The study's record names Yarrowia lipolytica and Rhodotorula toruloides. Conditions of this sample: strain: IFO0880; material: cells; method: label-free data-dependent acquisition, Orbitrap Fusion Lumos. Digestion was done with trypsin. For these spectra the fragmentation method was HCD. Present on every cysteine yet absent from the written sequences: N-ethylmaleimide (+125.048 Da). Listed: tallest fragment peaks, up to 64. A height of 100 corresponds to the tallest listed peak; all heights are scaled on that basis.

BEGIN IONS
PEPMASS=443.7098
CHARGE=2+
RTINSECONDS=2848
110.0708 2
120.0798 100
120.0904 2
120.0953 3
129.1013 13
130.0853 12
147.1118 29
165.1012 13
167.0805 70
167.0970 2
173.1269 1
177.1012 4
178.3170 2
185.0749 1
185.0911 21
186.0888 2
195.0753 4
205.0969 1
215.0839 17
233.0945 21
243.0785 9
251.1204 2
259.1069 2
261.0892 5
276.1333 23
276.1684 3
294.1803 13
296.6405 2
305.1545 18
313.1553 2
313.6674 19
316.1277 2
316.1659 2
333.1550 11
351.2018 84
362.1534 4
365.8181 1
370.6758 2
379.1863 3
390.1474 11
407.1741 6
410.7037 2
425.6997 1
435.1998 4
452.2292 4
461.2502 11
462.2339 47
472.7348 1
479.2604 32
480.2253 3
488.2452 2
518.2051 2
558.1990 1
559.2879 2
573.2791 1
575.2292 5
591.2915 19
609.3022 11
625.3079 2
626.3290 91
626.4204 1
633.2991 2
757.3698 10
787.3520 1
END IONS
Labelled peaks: 147.11 = y1 +K | 294.18 = y2 +F | 351.20 = y3 +G | 479.26 = y4 +Q | 626.33 = y5 +F | 313.67 = y5^2 | 757.37 = y6 +M | 379.19 = y6^2 | 261.09 = b2 +EM | 129.10 = y1-H2O | 130.09 = y1-NH3 | 276.17 = y2-H2O | 461.25 = y4-H2O | 462.23 = y4-NH3 | 609.30 = y5-NH3 | 305.15 = y5-NH3^2 | 370.68 = y6-NH3^2 | 243.08 = b2-H2O | 390.15 = b3-H2O | 518.21 = b4-H2O | 575.23 = b5-H2O | 233.09 = a2 | 435.20 = prec-NH3^2 | 177.10 = internal GF-CO | 186.09 = internal QG | 205.10 = internal GF | 276.13 = internal FQ | 333.16 = internal FQG | 407.17 = internal MFQ | 480.23 = internal FQGF | 120.08 = imm. F
Interpretation: EMFQGFK (almost certain)
Modifications: none; Formula: C41H59N9O11S; Monoisotopic mass: 885.4055 Da; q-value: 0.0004; Precursor neutral mass: 885.405 Da; Residues the ladder does not order: none